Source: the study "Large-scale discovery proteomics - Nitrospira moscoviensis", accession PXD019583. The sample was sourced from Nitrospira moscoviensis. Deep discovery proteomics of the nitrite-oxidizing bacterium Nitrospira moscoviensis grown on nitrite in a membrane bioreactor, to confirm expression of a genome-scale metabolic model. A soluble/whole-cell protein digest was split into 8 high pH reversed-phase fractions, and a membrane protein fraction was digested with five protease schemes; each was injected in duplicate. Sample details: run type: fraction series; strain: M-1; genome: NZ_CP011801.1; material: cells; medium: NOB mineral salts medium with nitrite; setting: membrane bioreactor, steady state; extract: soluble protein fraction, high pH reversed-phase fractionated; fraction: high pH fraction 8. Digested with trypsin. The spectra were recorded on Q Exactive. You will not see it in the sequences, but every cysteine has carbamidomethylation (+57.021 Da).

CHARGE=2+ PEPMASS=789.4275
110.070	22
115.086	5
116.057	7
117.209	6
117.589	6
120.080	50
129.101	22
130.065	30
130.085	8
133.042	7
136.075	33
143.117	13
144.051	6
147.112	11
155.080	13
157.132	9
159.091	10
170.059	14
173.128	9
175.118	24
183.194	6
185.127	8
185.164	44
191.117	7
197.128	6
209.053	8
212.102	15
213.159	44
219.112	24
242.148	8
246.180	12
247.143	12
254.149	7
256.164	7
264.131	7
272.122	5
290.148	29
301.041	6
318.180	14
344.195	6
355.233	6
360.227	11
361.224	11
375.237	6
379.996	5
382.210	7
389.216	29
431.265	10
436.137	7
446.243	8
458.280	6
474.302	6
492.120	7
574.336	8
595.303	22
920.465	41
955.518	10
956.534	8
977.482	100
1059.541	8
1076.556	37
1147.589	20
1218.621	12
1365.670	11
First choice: IVFAAVGPVEFCLR
Posterior probability: 0.99
Also possible: none
Chemical formula: C74H116N18O18S
Calculated monoisotopic mass: 1576.8436 Da
Precursor error: -2.0 ppm
Protein: Uncharacterized protein (NITMOv2_1103, A0A0K2G9K0)
Taxon: Nitrospira moscoviensis
Order taken from the database: I1-V2, P8-E10, F11-L13
Peak labels: y8 977.482, immonium F 120.080, a2 185.164, b2 213.159, y7 920.465, y9 1076.556, internal-VFAA 389.216, internal-FAA 290.148, internal-FA 219.112, y1 175.118, y4 595.303, y10 1147.589, internal-VFA 318.180, internal-GP 155.080, y11 1218.621, internal-VF 247.143, b3 360.227, b4 431.265, internal-AAV 242.148, internal-FA-CO 191.117, internal-VGP 254.149, immonium C(cam) 133.042, internal-PV 197.128